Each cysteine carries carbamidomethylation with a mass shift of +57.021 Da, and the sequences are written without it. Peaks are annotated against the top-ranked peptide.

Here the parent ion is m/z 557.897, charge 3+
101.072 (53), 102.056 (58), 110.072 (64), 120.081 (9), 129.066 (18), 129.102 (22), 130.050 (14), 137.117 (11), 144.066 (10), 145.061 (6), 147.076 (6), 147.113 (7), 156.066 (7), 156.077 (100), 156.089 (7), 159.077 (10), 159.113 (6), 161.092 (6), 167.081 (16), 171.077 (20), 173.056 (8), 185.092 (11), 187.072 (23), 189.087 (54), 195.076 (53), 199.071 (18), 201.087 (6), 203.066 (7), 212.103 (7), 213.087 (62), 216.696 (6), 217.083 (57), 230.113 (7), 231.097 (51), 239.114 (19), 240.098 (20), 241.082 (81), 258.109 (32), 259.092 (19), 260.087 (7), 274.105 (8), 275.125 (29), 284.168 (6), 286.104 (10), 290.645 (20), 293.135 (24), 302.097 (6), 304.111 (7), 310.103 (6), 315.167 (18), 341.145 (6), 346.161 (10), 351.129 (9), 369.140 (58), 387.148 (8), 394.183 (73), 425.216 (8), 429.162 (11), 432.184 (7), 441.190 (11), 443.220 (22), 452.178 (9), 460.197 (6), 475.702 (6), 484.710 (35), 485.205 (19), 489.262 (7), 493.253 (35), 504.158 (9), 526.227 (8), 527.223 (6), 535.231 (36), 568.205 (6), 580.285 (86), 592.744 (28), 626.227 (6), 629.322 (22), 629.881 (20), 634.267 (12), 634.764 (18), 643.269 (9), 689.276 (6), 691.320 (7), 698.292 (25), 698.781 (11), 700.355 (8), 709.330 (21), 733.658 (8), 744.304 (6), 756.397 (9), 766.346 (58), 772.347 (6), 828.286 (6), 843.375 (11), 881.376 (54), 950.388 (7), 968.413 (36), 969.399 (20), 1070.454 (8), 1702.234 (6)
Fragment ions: y1+ at 156.08, y5+ at 580.29, b2-H2O+ at 241.08, y3+ at 394.18, Imm-H at 110.07, b3-H2O+ at 369.14, a1+ at 102.06, y7+ at 766.35, internal TD at 217.08, internal TS at 189.09, y8+ at 881.38, Imm-Q at 101.07, a2+ at 231.10, y9+ at 968.41, y10++ at 535.23, y9++ at 484.71, y4+ at 493.25, internal EQ at 258.11, y2-H2O+ at 275.13, y11++ at 592.74, y13-H2O++ at 698.29, y2+ at 293.14, internal GE at 187.07, y6+ at 709.33, y5++ at 290.65, internal TS-H2O at 171.08, internal EQ-H2O at 240.10, internal TH at 239.11, b2+ at 259.09, internal TD-H2O at 199.07, y12-H2O++ 13C at 634.76, y12-H2O++ at 634.27, y8++ at 441.19, y13-NH3++ at 698.78, internal GE-CO at 159.08, y6-H2O++ at 346.16, y12++ at 643.27, b3+ at 387.15, internal SVTH at 425.22, internal DG at 173.06, internal GES at 274.11, y10-H2O++ at 526.23, internal QT at 230.11, y9-H2O+ at 950.39, y6-H2O+ at 691.32, internal SD at 203.07, y8-H2O++ at 432.18, internal QT-H2O at 212.10, internal SDG at 260.09, internal DGE at 302.10, internal TS-CO at 161.09, internal DG-CO at 145.06, y9-H2O++ at 475.70
Best match: EEQTDTSDGESVTHH (confident)
Modified residues: none
Calculated monoisotopic mass: 1670.6656 Da
Matched intensity: 72%
Bonds covered: 13 of 14
Source protein: Guanine nucleotide-binding protein-like 1 (GNL1, P36915)
Organism: Homo sapiens
Measured neutral mass: 1670.669 Da

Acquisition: Taxonomy: Homo sapiens. Precursor fragmentation: HCD.